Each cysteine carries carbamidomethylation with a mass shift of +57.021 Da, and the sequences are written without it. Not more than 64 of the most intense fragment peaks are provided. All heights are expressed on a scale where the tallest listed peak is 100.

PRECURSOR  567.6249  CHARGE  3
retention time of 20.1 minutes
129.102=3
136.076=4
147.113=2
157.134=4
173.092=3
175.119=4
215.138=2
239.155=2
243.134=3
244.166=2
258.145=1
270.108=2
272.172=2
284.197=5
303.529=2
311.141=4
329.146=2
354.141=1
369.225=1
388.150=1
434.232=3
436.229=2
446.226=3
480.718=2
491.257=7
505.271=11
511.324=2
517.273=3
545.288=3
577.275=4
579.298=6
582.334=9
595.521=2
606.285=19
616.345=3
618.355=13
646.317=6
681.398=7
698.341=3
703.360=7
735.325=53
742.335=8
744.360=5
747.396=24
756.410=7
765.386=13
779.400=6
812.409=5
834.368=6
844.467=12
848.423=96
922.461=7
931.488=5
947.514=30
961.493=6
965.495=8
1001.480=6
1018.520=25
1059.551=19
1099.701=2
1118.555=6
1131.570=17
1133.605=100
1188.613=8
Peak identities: 147.113 y_1 +K, 582.334 y_5, 681.398 y_6 +V, 844.467 y_7 +Y, 1059.551 y_9 +SQ, 1188.613 y_10 +E, 329.146 b_3 +AEQ, 129.102 y_1-H2O, 173.092 a_2, 136.076 Imm-Y
Candidates, best first: {"AEQALESQYVNHLAK": "90%"}
PTMs: none
Calculated monoisotopic mass: 1699.8529 Da
Precursor mass error: -0.0 ppm
Cleavages seen: 7 of 14
Species: Chlamydomonas reinhardtii
Measured neutral mass: 1699.853 Da
Likely interfering peptide: LGIIEDTTNR, charge 2, m/z 566.30; its peaks: 175.119 y_1, 284.197 b_3, 491.257 y_4, 606.285 y_5, 735.325 y_6, 961.493 y_8, 1018.520 y_9

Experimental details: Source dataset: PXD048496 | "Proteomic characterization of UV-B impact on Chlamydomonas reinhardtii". The specimen is from Chlamydomonas reinhardtii. Sample conditions: material: cells, membrane-enriched pellet; treatment: UV-B; time: 16 h; medium: High Salt Medium. Proteins were cut into peptides with trypsin. Measured on Q Exactive HF.